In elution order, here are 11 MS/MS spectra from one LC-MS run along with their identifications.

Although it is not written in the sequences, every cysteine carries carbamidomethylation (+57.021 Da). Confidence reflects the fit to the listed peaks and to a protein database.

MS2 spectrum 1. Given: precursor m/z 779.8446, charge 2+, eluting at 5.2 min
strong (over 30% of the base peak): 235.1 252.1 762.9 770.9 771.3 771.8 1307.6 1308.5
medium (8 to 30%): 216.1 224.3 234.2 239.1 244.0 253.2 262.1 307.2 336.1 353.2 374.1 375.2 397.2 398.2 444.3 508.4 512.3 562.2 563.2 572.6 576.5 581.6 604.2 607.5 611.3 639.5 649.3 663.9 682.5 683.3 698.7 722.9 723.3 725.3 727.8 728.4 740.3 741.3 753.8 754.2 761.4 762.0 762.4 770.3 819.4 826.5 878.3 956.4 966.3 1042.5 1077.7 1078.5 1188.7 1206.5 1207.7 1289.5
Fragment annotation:
y(3)+	397.2
y(4)+	512.3
y(6)+	682.5
y(7)+	819.4
y(10)+	1206.5
y(11)+	1307.6
y(12)++	722.9
b(2)+	252.1
b(3)+	353.2
b(5)+	611.3
b(6)+	740.3
b(2)-NH3+	235.1
b(3)-NH3+	336.1
b(6)-NH3+	723.3
y(2)+ or b(2)-H2O+	234.2
p-H2O++	771.3
p-NH3++	771.8
y(6)+ isotope	683.3
y(10)+ isotope	1207.7
y(11)+ isotope	1308.5
ID: NHTEEEHGIDYSK
Assignment confidence: firm

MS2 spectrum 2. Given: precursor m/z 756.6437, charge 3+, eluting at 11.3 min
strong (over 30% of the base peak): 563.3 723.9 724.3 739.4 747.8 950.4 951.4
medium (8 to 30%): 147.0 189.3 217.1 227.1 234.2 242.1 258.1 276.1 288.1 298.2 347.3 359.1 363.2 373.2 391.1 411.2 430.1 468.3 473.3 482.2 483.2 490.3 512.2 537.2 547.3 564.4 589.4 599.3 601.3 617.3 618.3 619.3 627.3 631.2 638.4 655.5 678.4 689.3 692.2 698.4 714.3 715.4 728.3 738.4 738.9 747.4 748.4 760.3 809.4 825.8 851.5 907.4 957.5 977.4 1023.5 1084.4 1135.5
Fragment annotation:
y(2)+	234.2
y(6)+	618.3
y(7)+	689.3
b(2)+	242.1
b(5)+	631.2
b(6)+	760.3
b(15)++	825.8
y(2)-NH3+	217.1
b(4)-H2O+	482.2
y(6)+ isotope	619.3
ID: LQEEMESEGSNEESAPEASTN
Assignment confidence: good

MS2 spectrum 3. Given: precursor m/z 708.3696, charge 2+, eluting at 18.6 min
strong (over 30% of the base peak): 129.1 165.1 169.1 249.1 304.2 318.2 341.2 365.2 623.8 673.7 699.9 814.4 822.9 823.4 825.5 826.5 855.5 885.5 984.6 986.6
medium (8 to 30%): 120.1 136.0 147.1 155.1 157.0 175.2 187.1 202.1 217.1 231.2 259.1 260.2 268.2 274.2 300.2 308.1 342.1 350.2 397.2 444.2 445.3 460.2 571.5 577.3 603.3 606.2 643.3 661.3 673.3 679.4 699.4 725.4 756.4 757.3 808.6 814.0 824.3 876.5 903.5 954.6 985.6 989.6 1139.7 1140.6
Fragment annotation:
y(1)+	147.1
y(3)+	397.2
y(7)+	825.5
y(10)+	1139.7
y(1)-H2O+	129.1
b(2)-H2O+	259.1
b(4)-H2O+	460.2
b(6)-NH3+	661.3
a(2)+	249.1
p-H2O++	699.4
imm. F	120.1
y(7)+ isotope	826.5
ID: EFSNISNINHLK
Assignment confidence: good

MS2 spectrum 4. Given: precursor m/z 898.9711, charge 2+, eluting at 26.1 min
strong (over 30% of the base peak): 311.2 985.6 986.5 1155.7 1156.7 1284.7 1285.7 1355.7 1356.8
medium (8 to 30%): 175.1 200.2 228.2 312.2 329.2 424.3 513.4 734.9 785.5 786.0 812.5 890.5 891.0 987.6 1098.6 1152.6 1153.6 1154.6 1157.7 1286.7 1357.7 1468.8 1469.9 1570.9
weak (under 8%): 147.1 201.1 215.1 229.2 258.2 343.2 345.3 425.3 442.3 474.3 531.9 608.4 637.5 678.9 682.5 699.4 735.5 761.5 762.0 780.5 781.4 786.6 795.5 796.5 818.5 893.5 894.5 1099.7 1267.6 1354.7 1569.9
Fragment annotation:
y(1)+	175.1
y(3)+	345.3
y(4)+	474.3
y(5)+	637.5
y(8)+	985.6
y(9)+	1098.6
y(10)+	1155.7
y(11)+	1284.7
y(12)+	1355.7
y(13)+	1468.8
y(13)++	734.9
y(14)+	1569.9
y(14)++	785.5
b(2)+	228.2
b(3)+	329.2
b(4)+	442.3
b(5)+	513.4
b(7)+	699.4
b(8)+	812.5
y(11)-NH3+	1267.6
b(3)-H2O+	311.2
b(4)-H2O+	424.3
b(7)-NH3+	682.5
b(8)-NH3+	795.5
a(2)+	200.2
y(8)+ isotope	986.5
y(9)+ isotope	1099.7
y(10)+ isotope	1156.7
y(12)+ isotope	1356.8
y(13)+ isotope	1469.9
ID: NLTLAEGLPNHYEAVR
Assignment confidence: firm

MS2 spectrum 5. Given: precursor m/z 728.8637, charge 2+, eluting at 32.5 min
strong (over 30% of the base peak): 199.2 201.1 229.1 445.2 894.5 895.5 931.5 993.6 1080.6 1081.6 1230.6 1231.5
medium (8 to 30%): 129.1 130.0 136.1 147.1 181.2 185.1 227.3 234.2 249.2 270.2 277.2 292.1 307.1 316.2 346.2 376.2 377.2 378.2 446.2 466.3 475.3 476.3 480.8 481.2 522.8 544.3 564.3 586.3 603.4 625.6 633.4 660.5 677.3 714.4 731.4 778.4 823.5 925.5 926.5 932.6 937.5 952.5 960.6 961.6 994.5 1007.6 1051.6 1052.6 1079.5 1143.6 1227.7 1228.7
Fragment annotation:
y(1)+	147.1
y(4)+	564.3
y(5)+	677.3
y(6)+	778.4
y(7)+	925.5
y(9)+	1143.6
y(10)+	1230.6
b(2)+	227.3
y(1)-H2O+	129.1
a(2)+	199.2
y(7)+ isotope	926.5
y(10)+ isotope	1231.5
ID: IISSMFTLCEQK
Assignment confidence: firm

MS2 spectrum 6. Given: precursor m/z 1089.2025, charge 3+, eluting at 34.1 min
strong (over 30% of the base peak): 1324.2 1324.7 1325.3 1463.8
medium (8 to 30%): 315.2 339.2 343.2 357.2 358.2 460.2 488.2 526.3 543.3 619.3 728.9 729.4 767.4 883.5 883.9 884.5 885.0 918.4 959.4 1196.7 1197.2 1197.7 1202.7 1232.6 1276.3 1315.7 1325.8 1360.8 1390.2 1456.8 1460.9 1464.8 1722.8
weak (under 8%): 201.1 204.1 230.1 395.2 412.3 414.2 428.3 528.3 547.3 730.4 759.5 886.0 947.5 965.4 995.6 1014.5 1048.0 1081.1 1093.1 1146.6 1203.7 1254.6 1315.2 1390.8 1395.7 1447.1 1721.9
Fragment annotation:
y(7)+	759.5
y(14)+	1456.8
y(14)++	728.9
y(19)++	947.5
y(22)++	1048.0
y(25)++	1196.7
y(28)++	1324.2
y(28)+++	883.5
b(3)+	357.2
b(4)+	488.2
b(5)+	619.3
y(28)-H2O++	1315.2
b(3)-H2O+	339.2
a(4)+	460.2
ID: ELNMMPSAPTVGGSHGSGVSAHSSDIEIIGLSK
Assignment confidence: good

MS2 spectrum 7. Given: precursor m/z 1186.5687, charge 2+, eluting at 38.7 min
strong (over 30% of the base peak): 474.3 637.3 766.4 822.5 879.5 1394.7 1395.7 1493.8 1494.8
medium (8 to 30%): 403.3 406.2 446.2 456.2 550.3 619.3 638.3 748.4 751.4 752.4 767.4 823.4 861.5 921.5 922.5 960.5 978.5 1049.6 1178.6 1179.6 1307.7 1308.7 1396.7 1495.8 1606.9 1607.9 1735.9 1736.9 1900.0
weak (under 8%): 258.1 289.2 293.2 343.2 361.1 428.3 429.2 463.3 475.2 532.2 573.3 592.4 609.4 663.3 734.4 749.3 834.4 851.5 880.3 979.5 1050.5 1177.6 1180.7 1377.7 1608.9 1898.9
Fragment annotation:
y(3)+	289.2
y(4)+	403.3
y(7)+	751.4
y(8)+	822.5
y(9)+	921.5
y(10)+	1049.6
y(11)+	1178.6
y(12)+	1307.7
y(13)+	1394.7
y(14)+	1493.8
y(15)+	1606.9
y(16)+	1735.9
b(4)+	361.1
b(7)+	766.4
b(8)+	879.5
b(9)+	978.5
y(7)-NH3+	734.4
y(13)-NH3+	1377.7
b(4)-H2O+	343.2
b(5)-H2O+	456.2
b(6)-H2O+	619.3
b(7)-H2O+	748.4
b(8)-H2O+	861.5
b(9)-H2O+	960.5
a(5)+	446.2
a(6)+	609.4
a(8)+	851.5
y(5)+ or b(5)+	474.3
y(6)+ or b(6)+	637.3
b(7)-H2O+ isotope	749.3
y(7)+ isotope	752.4
b(7)+ isotope	767.4
y(8)+ isotope	823.4
b(8)+ isotope	880.3
y(9)+ isotope	922.5
b(9)+ isotope	979.5
y(10)+ isotope	1050.5
y(11)+ isotope	1179.6
y(12)+ isotope	1308.7
y(13)+ isotope	1395.7
y(14)+ isotope	1494.8
y(15)+ isotope	1607.9
y(16)+ isotope	1736.9
ID: TDSGLYEIVSEEQVANYANAAK
Assignment confidence: firm

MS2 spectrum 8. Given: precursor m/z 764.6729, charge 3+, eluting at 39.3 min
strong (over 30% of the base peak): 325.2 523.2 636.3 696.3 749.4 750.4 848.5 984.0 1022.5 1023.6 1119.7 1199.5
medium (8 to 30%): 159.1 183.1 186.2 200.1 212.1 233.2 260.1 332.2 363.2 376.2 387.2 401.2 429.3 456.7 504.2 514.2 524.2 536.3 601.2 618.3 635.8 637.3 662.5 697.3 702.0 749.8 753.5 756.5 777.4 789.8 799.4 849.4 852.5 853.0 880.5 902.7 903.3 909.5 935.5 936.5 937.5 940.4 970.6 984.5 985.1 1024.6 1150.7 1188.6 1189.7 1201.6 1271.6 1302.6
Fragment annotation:
y(3)+	363.2
y(4)+	523.2
y(5)+	636.3
y(6)+	749.4
y(7)+	848.5
y(8)+	935.5
y(9)+	1022.5
y(11)+	1150.7
y(15)++	799.4
b(3)+	376.2
b(4)+	536.3
b(5)+	696.3
b(7)+	940.4
b(10)+	1199.5
b(11)++	635.8
y(5)-H2O+	618.3
a(2)+	233.2
y(4)+ isotope	524.2
y(5)+ isotope	637.3
b(5)+ isotope	697.3
y(7)+ isotope	849.4
y(9)+ isotope	1023.6
ID: LFDCCPFSDGASSVILCSEK
Assignment confidence: firm

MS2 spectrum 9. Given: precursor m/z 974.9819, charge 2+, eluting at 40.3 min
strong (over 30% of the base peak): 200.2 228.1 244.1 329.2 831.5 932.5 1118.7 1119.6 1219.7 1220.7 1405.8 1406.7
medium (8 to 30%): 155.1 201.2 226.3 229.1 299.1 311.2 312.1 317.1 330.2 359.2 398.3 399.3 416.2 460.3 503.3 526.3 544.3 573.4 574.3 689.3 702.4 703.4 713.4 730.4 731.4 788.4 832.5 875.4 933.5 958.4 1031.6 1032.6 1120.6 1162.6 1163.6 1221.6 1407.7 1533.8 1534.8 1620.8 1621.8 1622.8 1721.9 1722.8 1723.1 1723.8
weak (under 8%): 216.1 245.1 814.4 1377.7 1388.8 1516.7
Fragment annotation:
y(2)+	244.1
y(3)+	359.2
y(4)+	460.3
y(5)+	573.4
y(6)+	702.4
y(8)+	932.5
y(9)+	1031.6
y(10)+	1118.7
y(11)+	1219.7
y(12)+	1405.8
y(13)+	1533.8
y(14)+	1620.8
y(15)+	1721.9
b(2)+	228.1
b(3)+	329.2
b(4)+	416.2
b(5)+	544.3
b(6)+	730.4
y(2)-H2O+	226.3
y(12)-NH3+	1388.8
y(13)-NH3+	1516.7
b(3)-H2O+	311.2
b(4)-H2O+	398.3
b(5)-H2O+	526.3
b(6)-NH3+	713.4
a(2)+	200.2
y(7)+ or b(7)+	831.5
b(6)+ isotope	731.4
y(8)+ isotope	933.5
y(9)+ isotope	1032.6
y(10)+ isotope	1119.6
y(11)+ isotope	1220.7
y(13)+ isotope	1534.8
y(15)+ isotope	1722.8
ID: NITSQWTSVTEEITDPK
Assignment confidence: firm

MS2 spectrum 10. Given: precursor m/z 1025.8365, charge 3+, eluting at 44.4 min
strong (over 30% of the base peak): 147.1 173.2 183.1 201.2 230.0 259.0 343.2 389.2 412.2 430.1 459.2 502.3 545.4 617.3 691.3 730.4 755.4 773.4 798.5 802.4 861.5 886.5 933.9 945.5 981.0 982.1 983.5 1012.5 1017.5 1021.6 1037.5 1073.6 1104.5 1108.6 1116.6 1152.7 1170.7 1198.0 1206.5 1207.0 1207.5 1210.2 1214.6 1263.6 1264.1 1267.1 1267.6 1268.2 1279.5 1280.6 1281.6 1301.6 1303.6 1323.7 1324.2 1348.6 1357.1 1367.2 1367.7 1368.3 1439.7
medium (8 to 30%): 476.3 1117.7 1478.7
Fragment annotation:
y(7)+	755.4
y(11)+	1214.6
y(12)+	1301.6
y(18)++	945.5
y(19)++	981.0
y(20)++	1037.5
y(22)++	1116.6
y(25)++	1267.1
y(26)++	1323.7
y(27)++	1367.2
b(2)+	230.0
b(3)+	343.2
b(4)+	430.1
b(7)+	773.4
ID: NDLSLDDASALAAAGIYLSSEDKDGTGHIR
Assignment confidence: good

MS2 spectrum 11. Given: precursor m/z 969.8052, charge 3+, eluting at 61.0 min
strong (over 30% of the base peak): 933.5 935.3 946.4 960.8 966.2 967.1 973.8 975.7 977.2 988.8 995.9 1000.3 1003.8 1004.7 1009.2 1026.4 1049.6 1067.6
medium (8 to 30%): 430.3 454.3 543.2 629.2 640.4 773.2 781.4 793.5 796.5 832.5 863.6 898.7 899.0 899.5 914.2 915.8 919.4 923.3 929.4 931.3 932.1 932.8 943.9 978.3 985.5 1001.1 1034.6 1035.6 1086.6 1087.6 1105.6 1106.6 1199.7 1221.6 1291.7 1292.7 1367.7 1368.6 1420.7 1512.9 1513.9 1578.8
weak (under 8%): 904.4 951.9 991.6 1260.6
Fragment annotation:
y(7)+	898.7
y(8)+	985.5
y(9)+	1086.6
y(10)+	1199.7
y(13)++	781.4
y(17)++	931.3
y(24)++	1291.7
b(13)+	1260.6
a(5)+	454.3
y(9)+ isotope	1087.6
ID: IPDGVSYEDAAAASM[Oxidation]TILTSWHMLVGR
Assignment confidence: good

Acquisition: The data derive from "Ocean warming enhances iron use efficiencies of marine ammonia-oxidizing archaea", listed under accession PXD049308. Origin (species): Nitrosopumilus maritimus SCM1. Mid-exponential cells; proteins extracted by modified bead-beating method, trypsin digested; LC-MS/MS on Dionex nanoLC coupled to Thermo Orbitrap Fusion. The proteins were cleaved with trypsin. Spectra were acquired on Orbitrap Fusion. Fragments were measured at unit resolution, so match them within 0.5 m/z.